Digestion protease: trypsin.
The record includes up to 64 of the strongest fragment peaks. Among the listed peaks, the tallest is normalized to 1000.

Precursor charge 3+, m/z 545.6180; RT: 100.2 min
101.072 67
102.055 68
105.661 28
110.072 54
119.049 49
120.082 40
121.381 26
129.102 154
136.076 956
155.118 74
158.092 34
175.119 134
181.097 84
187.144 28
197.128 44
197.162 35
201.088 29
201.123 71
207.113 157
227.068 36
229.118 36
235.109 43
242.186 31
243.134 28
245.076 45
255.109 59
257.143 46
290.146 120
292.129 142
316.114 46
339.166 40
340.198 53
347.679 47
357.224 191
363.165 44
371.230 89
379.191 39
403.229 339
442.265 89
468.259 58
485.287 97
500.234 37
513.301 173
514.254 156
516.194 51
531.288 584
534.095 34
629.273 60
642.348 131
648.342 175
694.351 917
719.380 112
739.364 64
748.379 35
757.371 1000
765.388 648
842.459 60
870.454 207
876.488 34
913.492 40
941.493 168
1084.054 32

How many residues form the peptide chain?
14 residues.

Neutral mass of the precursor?
Neutral mass = 3 × (m/z − 1.00728) = 1633.832 Da.

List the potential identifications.
KLEAAEDIAYQLS[Formyl]R
Chance of being right: 90%

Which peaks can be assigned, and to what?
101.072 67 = immonium Q
102.055 68 = immonium E
105.661 28 = ?
110.072 54 = ?
119.049 49 = ?
120.082 40 = ?
121.381 26 = ?
129.102 154 = ?
136.076 956 = immonium Y
155.118 74 = ?
158.092 34 = y_1-NH3
175.119 134 = y_1
181.097 84 = ?
187.144 28 = ?
197.128 44 = ?
197.162 35 = ?
201.088 29 = int(EA)
201.123 71 = int(DI-CO)
207.113 157 = int(AY-CO)
227.068 36 = int(ED-H2O)
229.118 36 = int(DI)
235.109 43 = int(AY)
242.186 31 = b_2
243.134 28 = int(LE)
245.076 45 = int(ED)
255.109 59 = ?
257.143 46 = y_4-H2O 2+
290.146 120 = y_2
292.129 142 = int(YQ)
316.114 46 = int(AED)
339.166 40 = y_5-NH3 2+
340.198 53 = ?
347.679 47 = y_5 2+
357.224 191 = ?
363.165 44 = int(AYQ)
371.230 89 = b_3
379.191 39 = b_7 2+
403.229 339 = y_3
442.265 89 = b_4
468.259 58 = ?
485.287 97 = ?
500.234 37 = ?
513.301 173 = b_5
514.254 156 = ?
516.194 51 = ?
531.288 584 = y_4
534.095 34 = ?
629.273 60 = ?
642.348 131 = b_6
648.342 175 = ?
694.351 917 = y_5
719.380 112 = ?
739.364 64 = b_7-H2O
748.379 35 = ?
757.371 1000 = b_7
765.388 648 = y_6
842.459 60 = a_8
870.454 207 = b_8
876.488 34 = ?
913.492 40 = a_9
941.493 168 = b_9
1084.054 32 = ?